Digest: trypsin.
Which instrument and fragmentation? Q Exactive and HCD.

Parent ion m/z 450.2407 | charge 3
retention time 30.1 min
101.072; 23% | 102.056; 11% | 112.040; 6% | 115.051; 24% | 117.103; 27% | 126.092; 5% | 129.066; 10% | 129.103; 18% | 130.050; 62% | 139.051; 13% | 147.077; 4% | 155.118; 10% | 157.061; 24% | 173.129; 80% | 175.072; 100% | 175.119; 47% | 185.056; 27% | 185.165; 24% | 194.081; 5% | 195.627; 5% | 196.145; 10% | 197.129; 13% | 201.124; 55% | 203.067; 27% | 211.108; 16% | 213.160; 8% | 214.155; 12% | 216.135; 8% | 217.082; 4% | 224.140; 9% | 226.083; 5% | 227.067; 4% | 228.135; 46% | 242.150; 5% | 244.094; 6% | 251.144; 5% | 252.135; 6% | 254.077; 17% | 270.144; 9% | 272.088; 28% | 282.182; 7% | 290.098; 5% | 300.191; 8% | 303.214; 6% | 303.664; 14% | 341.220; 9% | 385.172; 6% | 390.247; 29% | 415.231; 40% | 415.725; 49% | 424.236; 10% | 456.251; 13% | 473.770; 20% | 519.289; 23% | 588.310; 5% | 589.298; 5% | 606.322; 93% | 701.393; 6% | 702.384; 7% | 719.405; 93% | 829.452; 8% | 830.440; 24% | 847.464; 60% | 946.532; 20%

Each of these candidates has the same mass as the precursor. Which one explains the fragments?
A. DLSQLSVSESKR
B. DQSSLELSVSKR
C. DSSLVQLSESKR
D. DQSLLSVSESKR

DSSLVQLSESKR, listed as C.

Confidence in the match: firm
Annotation:
101.072 → imm. Q
102.056 → imm. E
173.129 → int(SL-CO)
175.072 → a2+
175.119 → y1+
185.056 → b2-H2O+
185.165 → int(LV-CO)
195.627 → y3++
201.124 → int(SL)
203.067 → b2+
213.160 → int(LV)
214.155 → int(QL-CO)
216.135 → int(SK)
217.082 → int(SE)
228.135 → int(VQ)
242.150 → int(QL)
251.144 → y4-H2O++
272.088 → b3-H2O+
282.182 → int(SLV-H2O)
290.098 → b3+
300.191 → int(SLV)
303.214 → y2+
303.664 → y5++
341.220 → int(LVQ)
385.172 → b4-H2O+
390.247 → y3+
415.231 → y7-H2O++
415.725 → y7-NH3++
424.236 → y7++
473.770 → y8++
519.289 → y4+
588.310 → y5-H2O+
589.298 → y5-NH3+
606.322 → y5+
701.393 → y6-H2O+
702.384 → y6-NH3+
719.405 → y6+
829.452 → y7-H2O+
847.464 → y7+
946.532 → y8+